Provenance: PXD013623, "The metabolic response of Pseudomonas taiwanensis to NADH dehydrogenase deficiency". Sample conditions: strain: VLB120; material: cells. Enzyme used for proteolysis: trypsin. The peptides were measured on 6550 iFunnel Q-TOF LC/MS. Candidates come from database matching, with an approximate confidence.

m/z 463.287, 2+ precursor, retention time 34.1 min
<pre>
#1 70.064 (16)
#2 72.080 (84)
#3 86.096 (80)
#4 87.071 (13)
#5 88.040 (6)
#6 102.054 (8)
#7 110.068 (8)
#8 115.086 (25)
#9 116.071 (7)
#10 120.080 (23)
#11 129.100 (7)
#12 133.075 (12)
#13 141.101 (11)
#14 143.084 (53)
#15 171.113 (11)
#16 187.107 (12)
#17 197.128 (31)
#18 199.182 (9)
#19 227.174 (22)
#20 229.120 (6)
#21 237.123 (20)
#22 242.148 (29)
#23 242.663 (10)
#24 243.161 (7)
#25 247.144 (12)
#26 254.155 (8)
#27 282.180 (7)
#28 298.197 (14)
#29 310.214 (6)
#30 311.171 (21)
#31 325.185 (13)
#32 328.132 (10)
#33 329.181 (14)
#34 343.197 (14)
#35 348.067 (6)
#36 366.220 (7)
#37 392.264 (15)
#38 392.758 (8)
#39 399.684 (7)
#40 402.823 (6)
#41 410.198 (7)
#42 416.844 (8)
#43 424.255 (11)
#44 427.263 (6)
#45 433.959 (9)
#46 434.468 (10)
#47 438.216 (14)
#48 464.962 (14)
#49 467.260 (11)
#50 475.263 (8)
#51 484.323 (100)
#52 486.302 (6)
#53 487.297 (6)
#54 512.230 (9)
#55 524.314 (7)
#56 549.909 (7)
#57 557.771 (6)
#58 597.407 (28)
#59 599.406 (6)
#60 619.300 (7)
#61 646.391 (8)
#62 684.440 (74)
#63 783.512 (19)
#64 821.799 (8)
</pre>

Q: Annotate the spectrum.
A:
70.064,imm P
72.080,imm V
86.096,imm L/I
115.086,a2
171.113,internal AV
187.107,internal VS
197.128,internal PV
242.148,b3
242.663,y4^2
310.214,internal LPV
311.171,b4-H2O
329.181,b4
392.264,y7^2
424.255,b5-H2O
484.323,y4
597.407,y5
684.440,y6
783.512,y7

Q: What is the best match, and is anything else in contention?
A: AAVSLPVIR, strong, 85%

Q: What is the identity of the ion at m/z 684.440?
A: m/z 684.440 is labelled y6, which refers to the last 6 residues (SLPVIR), charge 1+.

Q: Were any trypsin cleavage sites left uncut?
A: Zero missed sites.

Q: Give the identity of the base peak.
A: m/z 484.323 represents y4, namely the last 4 residues (PVIR), charge 1+.

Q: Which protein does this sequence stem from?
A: Indole-3-glycerol phosphate synthase (trpC, A0ABR6VC69), residues 114 to 122.